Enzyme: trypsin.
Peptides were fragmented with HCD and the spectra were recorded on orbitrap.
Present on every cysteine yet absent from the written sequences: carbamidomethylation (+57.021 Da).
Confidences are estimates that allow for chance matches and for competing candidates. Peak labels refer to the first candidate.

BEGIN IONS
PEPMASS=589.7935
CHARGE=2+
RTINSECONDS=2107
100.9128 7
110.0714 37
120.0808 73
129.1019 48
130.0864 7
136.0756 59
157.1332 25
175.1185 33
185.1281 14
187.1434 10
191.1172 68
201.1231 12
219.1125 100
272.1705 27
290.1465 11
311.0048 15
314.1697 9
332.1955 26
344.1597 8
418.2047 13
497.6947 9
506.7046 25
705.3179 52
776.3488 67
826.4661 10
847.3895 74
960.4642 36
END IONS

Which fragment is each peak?
Imm-F (120.0808) | int(LA-CO) (157.1332) | int(LA) (185.1281) | a2 (191.1172) | b2 (219.1125) | y2 (290.1465) | b3 (332.1955) | y6-H2O++ (344.1597) | y3 (418.2047) | y6 (705.3179) | y7 (776.3488) | y8 (847.3895) | y9 (960.4642)

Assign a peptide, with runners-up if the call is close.
AFLAAGTEQRD
Estimated probability: 99%

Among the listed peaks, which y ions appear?
y2, y3, y6, y7, y8 and y9.